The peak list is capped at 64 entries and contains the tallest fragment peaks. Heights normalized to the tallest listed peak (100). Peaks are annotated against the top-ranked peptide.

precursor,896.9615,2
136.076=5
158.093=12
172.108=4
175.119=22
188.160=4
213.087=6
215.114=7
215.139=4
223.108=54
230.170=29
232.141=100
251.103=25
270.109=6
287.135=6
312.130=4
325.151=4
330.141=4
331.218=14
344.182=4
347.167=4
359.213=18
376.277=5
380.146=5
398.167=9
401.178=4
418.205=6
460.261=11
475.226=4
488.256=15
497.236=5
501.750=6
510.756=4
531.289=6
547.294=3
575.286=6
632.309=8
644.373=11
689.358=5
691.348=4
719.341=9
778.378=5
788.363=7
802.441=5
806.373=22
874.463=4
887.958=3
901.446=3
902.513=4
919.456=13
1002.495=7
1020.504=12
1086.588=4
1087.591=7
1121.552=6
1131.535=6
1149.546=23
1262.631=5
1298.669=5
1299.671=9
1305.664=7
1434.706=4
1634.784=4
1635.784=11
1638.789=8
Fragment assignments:
175.119 y1 +R
232.141 y2 +G
347.167 y3 +D
418.205 y4 +A
531.289 y5 +L
644.373 y6 +I
874.463 y8 +TE
1305.664 y13
1434.706 y14 +E
359.213 b1 +[+229.1629]-E
488.256 b2 +E
575.286 b3 +S
632.309 b4 +G
719.341 b5 +S
806.373 b6 +S
919.456 b7 +L
1020.504 b8 +T
1149.546 b9 +E
1262.631 b10 +I
158.093 y1-NH3
215.114 y2-NH3
330.141 y3-NH3
401.178 y4-NH3
788.363 b6-H2O
901.446 b7-H2O
1002.495 b8-H2O
1131.535 b9-H2O
331.218 a1
460.261 a2
547.294 a3
691.348 a5
778.378 a6
1121.552 a9
887.958 precursor-H2O(2+)
215.139 internal-LT
344.182 internal-LTE
230.170 tag ion
Assignment: [+229.1629]-EESGSSLTEILADGR 99%
Calculated mass: 1791.9053 Da; Error: +1.7 ppm; Share of listed intensity explained: 67%; Cleavages seen: 14 of 14; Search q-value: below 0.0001

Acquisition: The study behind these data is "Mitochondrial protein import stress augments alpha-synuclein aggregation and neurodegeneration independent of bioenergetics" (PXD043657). Species sampled: Mus musculus. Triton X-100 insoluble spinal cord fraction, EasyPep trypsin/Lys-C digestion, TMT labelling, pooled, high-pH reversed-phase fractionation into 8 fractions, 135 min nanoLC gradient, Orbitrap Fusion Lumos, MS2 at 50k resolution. The sample: material: spinal cord, Triton X-100 insoluble fraction; extract: 0.5% Triton X-100 insoluble fraction. The protease used was trypsin. What were the spectra measured on? Orbitrap Fusion Lumos.